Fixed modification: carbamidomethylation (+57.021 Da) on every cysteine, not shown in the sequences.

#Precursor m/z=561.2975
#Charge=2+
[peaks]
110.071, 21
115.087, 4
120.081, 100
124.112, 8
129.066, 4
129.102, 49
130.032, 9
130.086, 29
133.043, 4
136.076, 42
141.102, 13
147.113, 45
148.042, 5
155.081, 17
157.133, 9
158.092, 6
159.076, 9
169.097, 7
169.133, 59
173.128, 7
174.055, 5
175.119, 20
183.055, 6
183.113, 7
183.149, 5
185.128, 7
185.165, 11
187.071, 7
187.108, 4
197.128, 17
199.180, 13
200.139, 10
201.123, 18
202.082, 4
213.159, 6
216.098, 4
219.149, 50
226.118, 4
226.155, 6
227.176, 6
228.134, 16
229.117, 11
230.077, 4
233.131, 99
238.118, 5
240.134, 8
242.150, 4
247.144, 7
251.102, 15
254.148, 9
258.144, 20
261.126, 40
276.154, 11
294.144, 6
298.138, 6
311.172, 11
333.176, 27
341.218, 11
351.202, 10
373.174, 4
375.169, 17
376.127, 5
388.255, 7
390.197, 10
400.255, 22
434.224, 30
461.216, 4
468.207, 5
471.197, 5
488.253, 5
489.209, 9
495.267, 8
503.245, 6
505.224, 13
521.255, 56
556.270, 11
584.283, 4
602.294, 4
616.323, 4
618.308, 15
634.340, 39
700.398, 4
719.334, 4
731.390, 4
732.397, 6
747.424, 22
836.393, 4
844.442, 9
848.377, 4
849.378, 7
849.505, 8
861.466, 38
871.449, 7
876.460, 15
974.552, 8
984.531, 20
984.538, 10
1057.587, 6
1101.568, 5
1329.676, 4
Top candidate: M(ox)LNLLSTGEK 0.99
Modified residues: oxidation on M1
Elemental formula: C47H84N12O17S
Precursor error: +0.6 ppm
Bond coverage: 9 of 9
Precursor neutral mass: 1120.580 Da
Explained peaks: 147.113 = y(1), 276.154 = y(2), 333.176 = y(3), 434.224 = y(4), 521.255 = y(5), 634.340 = y(6), 747.424 = y(7), 861.466 = y(8), 974.552 = y(9), 261.126 = b(2), 375.169 = b(3), 488.253 = b(4), 129.102 = y(1)-H2O, 130.086 = y(1)-NH3, 258.144 = y(2)-H2O, 503.245 = y(5)-H2O, 616.323 = y(6)-H2O, 844.442 = y(8)-NH3, 197.128 = b(2)-CH4SO, 311.172 = b(3)-CH4SO, 233.131 = a(2), 341.218 = int. LNL

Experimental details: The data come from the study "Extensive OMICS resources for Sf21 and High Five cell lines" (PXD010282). The study covers Spodoptera frugiperda and Trichoplusia ni. Sample conditions: strain: Sf21; material: cells; extract: tryptic peptides, high pH reversed-phase prefractionated; method: MaxQuant Andromeda peak list, HCD FTMS. The sample was digested using trypsin. Fragment m/z values are singly charged equivalents where a charge could be assigned, and as recorded otherwise.